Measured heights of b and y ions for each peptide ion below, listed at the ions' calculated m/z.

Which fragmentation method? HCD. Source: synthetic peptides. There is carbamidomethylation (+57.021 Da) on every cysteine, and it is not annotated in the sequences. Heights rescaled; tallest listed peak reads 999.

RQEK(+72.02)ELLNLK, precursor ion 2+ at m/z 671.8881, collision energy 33
147.113 436 y1
260.197 326 y2
372.188 135 b5++
374.240 259 y3
414.210 85 b3
428.730 153 b6++
485.272 43 b7++
487.324 86 y4
542.293 29 b8++
598.835 92 b9++
600.408 41 y5
614.326 97 b4
743.368 553 b5
856.452 695 b6
929.567 27 y7
969.536 657 b7
1083.579 999 b8
1186.668 22 y9
1196.663 262 b9

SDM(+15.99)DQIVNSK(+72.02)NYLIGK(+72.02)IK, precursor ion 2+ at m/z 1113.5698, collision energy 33
147.113 163 y1
260.197 263 y2
350.102 215 b3
460.313 158 y3
465.129 269 b4
517.334 999 y4
593.187 421 b5
630.419 408 y5
706.271 220 b6
743.503 211 y6
906.566 222 y7
1020.609 224 y8
1220.725 113 y9
1307.757 254 y10
1421.800 454 y11
1520.868 389 y12

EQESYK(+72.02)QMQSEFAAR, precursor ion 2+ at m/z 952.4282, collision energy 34
175.119 354 y1
246.156 154 y2
258.108 167 b2
317.193 162 y3
464.262 203 y4
593.304 108 y5
680.336 336 y6
808.395 508 y7
939.435 802 y8
1067.494 999 y9
1267.610 823 y10
1430.673 371 y11
1517.705 423 y12
1646.748 248 y13

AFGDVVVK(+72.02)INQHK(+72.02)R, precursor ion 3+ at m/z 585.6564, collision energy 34
175.119 202 y1
219.113 402 b2
276.134 110 b3
375.235 215 y2
377.701 52 y5++
391.161 114 b4
434.243 80 y6++
490.230 32 b5
512.294 241 y3
534.301 456 y7++
583.836 516 y8++
622.338 20 b11++
633.370 381 y9++
640.353 188 y4
682.904 181 y10++
740.418 98 y11++
754.395 817 y5
768.928 435 y12++
842.462 28 y13++
867.480 863 y6
1067.596 999 y7
1166.664 805 y8
1265.732 165 y9

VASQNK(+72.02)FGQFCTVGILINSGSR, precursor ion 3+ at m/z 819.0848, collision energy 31
171.113 105 b2
175.119 150 y1
258.145 52 b3
319.172 33 y3
373.711 20 y7++
386.203 23 b4
406.204 125 y4
452.730 19 b8++
500.246 79 b5
516.759 47 b9++
520.247 418 y5
590.293 122 b10++
633.331 744 y6
670.309 7 b11++
700.362 104 b6
712.372 24 y13++
720.832 5 b12++
746.416 553 y7
804.912 4 y15++
847.431 117 b7
859.500 190 y8
904.452 36 b8
916.521 999 y9
1015.589 115 y10
1032.511 141 b9
1116.637 202 y11
1179.579 71 b10
1608.816 2 y15

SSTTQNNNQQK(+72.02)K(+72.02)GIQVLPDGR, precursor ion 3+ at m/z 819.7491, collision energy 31
174.087 15 y3++
175.071 32 b2
175.119 203 y1
222.614 43 y4++
232.140 788 y2
276.119 35 b3
279.156 26 y5++
347.167 53 y3
377.167 63 b4
392.719 19 y7++
444.220 999 y4
505.225 78 b5
557.304 590 y5
577.830 19 y10++
619.268 23 b6
656.373 482 y6
677.888 41 y11++
733.311 71 b7
780.866 53 b13++
784.431 632 y7
847.354 32 b8
897.515 127 y8
954.537 777 y9
975.413 49 b9
1103.471 100 b10
1142.064 5 b20++
1154.653 294 y10
1303.587 69 b11
1354.769 24 y11

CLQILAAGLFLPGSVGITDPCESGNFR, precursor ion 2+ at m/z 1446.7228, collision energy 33
175.119 30 y1
274.122 71 b2
402.181 320 b3
493.252 20 y4
515.265 140 b4
580.284 84 y5
628.349 52 b5
699.386 70 b6
709.326 17 y6
770.423 46 b7
827.444 135 b8
940.528 60 b9
966.410 999 y8
1081.437 24 y9
1087.597 37 b10
1182.484 42 y10
1352.590 92 y12
1451.658 25 y13
1595.712 23 y15
1692.765 343 y16
1805.849 53 y17
1952.917 41 y18

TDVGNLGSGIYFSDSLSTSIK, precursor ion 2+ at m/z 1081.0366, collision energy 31
147.113 428 y1
217.082 244 b2
260.197 73 y2
316.150 423 b3
347.229 314 y3
373.172 94 b4
448.277 442 y4
487.215 510 b5
535.309 442 y5
600.299 654 b6
624.311 153 y11++
648.393 57 y6
657.320 354 b7
744.352 120 b8
781.391 40 y15++
801.374 139 b9
850.452 136 y8
937.484 761 y9
1084.552 445 y10
1247.615 999 y11
1360.699 197 y12
1417.721 419 y13
1504.753 222 y14
1561.774 753 y15
1674.859 69 y16

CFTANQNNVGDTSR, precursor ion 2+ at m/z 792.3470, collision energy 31
175.119 165 y1
262.151 77 y2
308.106 641 b2
363.199 457 y3
409.154 687 b3
478.226 145 y4
480.191 129 b4
535.247 999 y5
594.234 74 b5
634.315 279 y6
638.797 28 y12++
722.293 69 b6
748.358 517 y7
836.336 5 b7
862.401 433 y8
950.378 21 b8
990.460 257 y9
1049.447 3 b9
1104.503 738 y10
1175.540 497 y11
1276.588 541 y12
1423.656 12 y13

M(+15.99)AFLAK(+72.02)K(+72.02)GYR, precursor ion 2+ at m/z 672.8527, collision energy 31
175.119 999 y1
219.080 532 b2
338.182 91 y2
366.148 664 b3
395.204 124 y3
433.740 12 y6++
475.754 19 b7++
479.232 98 b4
550.269 64 b5
563.816 28 y8++
595.320 304 y4
599.335 5 y9++
750.385 98 b6
795.436 369 y5
866.473 679 y6
979.557 514 y7
1126.625 411 y8
1170.586 5 b9
1197.663 53 y9

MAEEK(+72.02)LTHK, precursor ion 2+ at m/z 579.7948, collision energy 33
147.113 174 y1
203.085 618 b2
284.172 393 y2
332.127 233 b3
349.713 26 y5++
385.219 394 y3
414.235 69 y6++
461.170 57 b4
478.756 122 y7++
498.303 295 y4
514.275 373 y8++
661.286 46 b5
698.420 445 y5
774.370 37 b6
827.462 602 y6
956.505 999 y7
1012.477 22 b8
1027.542 817 y8